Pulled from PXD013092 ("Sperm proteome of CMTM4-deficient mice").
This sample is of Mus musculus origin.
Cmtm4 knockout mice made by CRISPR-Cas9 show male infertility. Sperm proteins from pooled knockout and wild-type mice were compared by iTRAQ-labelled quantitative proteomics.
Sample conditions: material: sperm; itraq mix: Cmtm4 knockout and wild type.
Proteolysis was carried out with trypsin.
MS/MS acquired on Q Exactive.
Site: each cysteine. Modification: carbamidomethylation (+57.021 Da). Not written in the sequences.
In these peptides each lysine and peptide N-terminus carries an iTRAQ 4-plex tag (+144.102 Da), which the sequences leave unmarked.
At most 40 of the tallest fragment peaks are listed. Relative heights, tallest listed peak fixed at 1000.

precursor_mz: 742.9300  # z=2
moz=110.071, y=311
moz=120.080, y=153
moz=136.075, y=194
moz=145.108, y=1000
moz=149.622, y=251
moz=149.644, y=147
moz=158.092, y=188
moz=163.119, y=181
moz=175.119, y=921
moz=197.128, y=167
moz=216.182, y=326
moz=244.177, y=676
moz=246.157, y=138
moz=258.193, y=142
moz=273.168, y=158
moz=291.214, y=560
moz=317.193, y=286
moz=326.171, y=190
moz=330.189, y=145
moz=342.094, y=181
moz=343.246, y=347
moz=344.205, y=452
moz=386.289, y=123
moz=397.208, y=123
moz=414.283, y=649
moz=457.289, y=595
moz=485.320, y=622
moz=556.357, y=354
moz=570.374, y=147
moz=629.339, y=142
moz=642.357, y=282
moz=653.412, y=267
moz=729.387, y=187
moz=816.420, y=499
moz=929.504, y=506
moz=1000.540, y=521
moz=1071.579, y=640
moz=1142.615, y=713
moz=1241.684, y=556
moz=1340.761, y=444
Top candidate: VVAAALSSPVEAAR (confidence 99%)
PTMs: only the fixed ones
Chemical formula: C62[13C]3H113N18[15N]O20
Theoretical neutral mass: 1483.8480 Da
Error: -1.7 ppm
Intensity explained: 69%
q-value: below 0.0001
Observed mass: 1483.845 Da
Stretches of unproven order: P9-E11
Peak annotations: intact tag = 145.108 | y1 = 175.119 | y12 = 1142.615 | b1 = 244.177 | b3 = 414.283 | y11 = 1071.579 | b4 = 485.320 | y13 = 1241.684 | y10 = 1000.540 | y9 = 929.504 | y8 = 816.420 | b5 = 556.357 | b2 = 343.246 | a1 = 216.182 | y3 = 317.193 | y6 = 642.357 | int. PVE = 326.171 | y1-NH3 = 158.092 | y7 = 729.387 | int. PV = 197.128 | y2 = 246.157 | int. PVEA = 397.208 | a3 = 386.289